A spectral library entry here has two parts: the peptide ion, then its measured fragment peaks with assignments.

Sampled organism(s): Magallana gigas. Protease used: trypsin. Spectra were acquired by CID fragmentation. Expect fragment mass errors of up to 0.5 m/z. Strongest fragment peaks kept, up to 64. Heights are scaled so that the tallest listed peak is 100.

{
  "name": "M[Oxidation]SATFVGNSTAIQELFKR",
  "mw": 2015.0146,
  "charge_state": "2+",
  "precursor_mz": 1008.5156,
  "peakList": [[450.41,2,"y(3)"],[536.19,1,"b(5)-H2O"],[563.44,4,"y(4)"],[617.34,1],[635.27,2,"b(6)-H2O"],[653.44,1],[682.63,1],[692.43,4,"y(5)"],[732.24,2],[805.53,2,"y(14)++"],[806.27,2,"b(8)-H2O"],[820.55,7,"y(6)"],[821.55,2,"y(6) M+1"],[856.05,4,"y(15)++"],[856.79,2],[891.54,4,"y(16)++"],[892.18,3],[893.52,1],[895.36,2],[926.01,1],[927.26,1],[933.58,5,"y(7)"],[934.66,2,"y(7) M+1"],[945.36,2],[954.79,2],[958.94,4],[962.93,3],[963.64,3],[967.94,18],[968.63,9],[969.34,1],[976.57,88],[977.26,100],[979.20,2],[980.33,2],[984.51,1],[986.21,1],[990.47,5],[991.07,6],[991.72,6],[996.95,1],[999.54,6,"precursor-H2O++"],[1000.24,8],[1105.71,4,"y(9)"],[1106.78,2,"y(9) M+1"],[1178.49,1],[1179.42,1],[1192.68,5,"y(10)"],[1193.79,3,"y(10) M+1"],[1306.74,4,"y(11)"],[1307.71,2],[1346.80,3,"y(12)-NH3"],[1347.79,2,"y(12)-NH3 M+1"],[1363.73,22,"y(12)"],[1364.77,14,"y(12) M+1"],[1365.91,2],[1462.82,7,"y(13)"],[1463.78,6,"y(13) M+1"],[1464.80,1],[1566.63,1],[1609.92,2],[1610.90,2],[1710.93,2],[1841.90,1,"b(17)"]]
}
Estimated probability: 0.99